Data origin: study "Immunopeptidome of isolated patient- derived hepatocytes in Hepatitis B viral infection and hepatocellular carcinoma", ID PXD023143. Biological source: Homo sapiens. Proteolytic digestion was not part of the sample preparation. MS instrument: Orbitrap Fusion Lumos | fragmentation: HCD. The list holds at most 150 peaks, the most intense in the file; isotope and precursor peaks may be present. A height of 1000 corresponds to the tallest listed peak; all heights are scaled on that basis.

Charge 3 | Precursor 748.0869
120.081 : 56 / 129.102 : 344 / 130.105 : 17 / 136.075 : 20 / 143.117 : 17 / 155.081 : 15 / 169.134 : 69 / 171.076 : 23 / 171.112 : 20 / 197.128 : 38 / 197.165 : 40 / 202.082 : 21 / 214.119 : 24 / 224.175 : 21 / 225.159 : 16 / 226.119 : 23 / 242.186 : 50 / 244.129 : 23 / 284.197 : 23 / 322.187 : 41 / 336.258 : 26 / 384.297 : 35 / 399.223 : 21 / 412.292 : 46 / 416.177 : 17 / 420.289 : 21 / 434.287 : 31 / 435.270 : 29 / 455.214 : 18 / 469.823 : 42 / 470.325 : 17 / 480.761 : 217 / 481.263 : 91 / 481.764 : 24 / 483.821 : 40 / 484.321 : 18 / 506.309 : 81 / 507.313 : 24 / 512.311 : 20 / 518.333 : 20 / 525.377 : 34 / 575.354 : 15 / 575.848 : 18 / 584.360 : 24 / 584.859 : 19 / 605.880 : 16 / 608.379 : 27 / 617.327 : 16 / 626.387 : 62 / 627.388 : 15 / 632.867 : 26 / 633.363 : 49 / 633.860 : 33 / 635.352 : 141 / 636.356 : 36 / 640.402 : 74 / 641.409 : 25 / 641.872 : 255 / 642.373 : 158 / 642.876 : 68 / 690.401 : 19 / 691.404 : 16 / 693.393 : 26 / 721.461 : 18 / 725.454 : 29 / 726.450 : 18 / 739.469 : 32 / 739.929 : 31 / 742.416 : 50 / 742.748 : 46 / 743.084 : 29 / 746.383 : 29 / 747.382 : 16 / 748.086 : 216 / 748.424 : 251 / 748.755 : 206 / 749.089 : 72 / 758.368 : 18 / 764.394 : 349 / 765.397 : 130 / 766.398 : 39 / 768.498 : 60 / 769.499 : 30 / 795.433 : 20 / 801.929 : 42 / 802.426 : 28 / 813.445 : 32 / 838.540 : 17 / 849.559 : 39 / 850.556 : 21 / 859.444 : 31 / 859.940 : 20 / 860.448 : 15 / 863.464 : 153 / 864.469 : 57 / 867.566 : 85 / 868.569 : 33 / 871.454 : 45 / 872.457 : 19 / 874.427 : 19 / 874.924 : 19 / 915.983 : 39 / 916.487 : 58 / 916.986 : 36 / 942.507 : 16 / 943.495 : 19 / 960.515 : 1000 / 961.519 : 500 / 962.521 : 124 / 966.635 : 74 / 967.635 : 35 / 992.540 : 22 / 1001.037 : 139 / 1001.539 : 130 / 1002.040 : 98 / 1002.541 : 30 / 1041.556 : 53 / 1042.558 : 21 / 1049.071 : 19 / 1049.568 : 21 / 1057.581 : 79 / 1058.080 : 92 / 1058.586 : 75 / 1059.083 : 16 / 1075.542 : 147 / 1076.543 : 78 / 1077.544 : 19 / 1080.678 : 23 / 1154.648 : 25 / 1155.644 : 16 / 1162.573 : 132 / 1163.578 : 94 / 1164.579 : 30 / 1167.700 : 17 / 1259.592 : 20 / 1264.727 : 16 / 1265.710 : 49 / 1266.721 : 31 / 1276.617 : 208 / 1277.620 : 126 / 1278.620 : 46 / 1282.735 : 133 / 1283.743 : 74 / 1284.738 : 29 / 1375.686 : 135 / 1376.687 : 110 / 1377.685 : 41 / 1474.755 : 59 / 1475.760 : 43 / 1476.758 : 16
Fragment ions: 322.187 is y2, 435.270 is y3, 506.309 is y4, 635.352 is y5, 764.394 is y6, 863.464 is y7, 960.515 is y8, 480.761 is y8++, 1075.542 is y9, 1162.573 is y10, 1276.617 is y11, 1375.686 is y12, 1474.755 is y13, 801.929 is y14++, 859.444 is y15++, 915.983 is y16++, 1001.037 is y18++, 1057.581 is y19++, 242.186 is b2, 412.292 is b4, 525.377 is b5, 640.402 is b6, 768.498 is b7, 867.566 is b8, 434.287 is b8++, 966.635 is b9, 483.821 is b9++, 1080.678 is b10, 1167.700 is b11, 584.360 is b11++, 1282.735 is b12, 641.872 is b12++, 690.401 is b13++, 739.929 is b14++, 746.383 is y6-H2O, 942.507 is y8-H2O, 943.495 is y8-NH3, 1259.592 is y11-NH3, 1049.071 is y19-NH3++, 224.175 is b2-H2O, 225.159 is b2-NH3, 849.559 is b8-H2O, 575.354 is b11-H2O++, 575.848 is b11-NH3++, 1264.727 is b12-H2O, 1265.710 is b12-NH3, 632.867 is b12-H2O++, 633.363 is b12-NH3++, 384.297 is a4, 742.416 is precursor-NH3+++, 748.086 is precursor+++, 143.117 is internal-LG-CO, 169.134 is internal-PV-CO, 171.112 is internal-LG, 197.128 is internal-PV, 202.082 is internal-NS, 214.119 is internal-VN, 244.129 is internal-DK, 284.197 is internal-LGI, 399.223 is internal-GILD, 416.177 is internal-VNSD, 455.214 is internal-PVEE, 120.081 is immonium F, 481.263 is y8++ iso1, 481.764 is y8++ iso2, 484.321 is b9++ iso1, 507.313 is y4 iso1, 584.859 is b11++ iso1, 633.860 is b12-NH3++ iso1, 636.356 is y5 iso1, 641.409 is b6 iso1, 642.373 is b12++ iso1, 642.876 is b12++ iso2, 742.748 is precursor-NH3+++ iso1, 743.084 is precursor-NH3+++ iso2, 747.382 is y6-H2O iso1, 748.424 is precursor+++ iso1, 748.755 is precursor+++ iso2, 749.089 is precursor+++ iso3, 765.397 is y6 iso1, 766.398 is y6 iso2, 769.499 is b7 iso1, 802.426 is y14++ iso1, 850.556 is b8-H2O iso1, 859.940 is y15++ iso1, 860.448 is y15++ iso2, 864.469 is y7 iso1, 868.569 is b8 iso1, 916.487 is y16++ iso1, 916.986 is y16++ iso2, 961.519 is y8 iso1, 962.521 is y8 iso2, 967.635 is b9 iso1, 1001.539 is y18++ iso1, 1002.040 is y18++ iso2, 1002.541 is y18++ iso3, 1049.568 is y19-NH3++ iso1, 1058.080 is y19++ iso1, 1058.586 is y19++ iso2, 1059.083 is y19++ iso3, 1076.543 is y9 iso1, 1077.544 is y9 iso2, 1163.578 is y10 iso1, 1164.579 is y10 iso2, 1266.721 is b12-NH3 iso1, 1277.620 is y11 iso1, 1278.620 is y11 iso2, 1283.743 is b12 iso1, 1284.738 is b12 iso2, 1376.687 is y12 iso1, 1377.685 is y12 iso2, 1475.760 is y13 iso1, 1476.758 is y13 iso2
Peptide candidates:
1) KLGILDKVVNSDPVEEAIRF: confident
Mods: none; Formula: C101H168N26O31; Error: +0.9 ppm; Matched intensity: 87%; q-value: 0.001; Organism: Homo sapiens; Precursor neutral mass: 2241.239 Da; Stretches of unproven order: G3-I4, R19-F20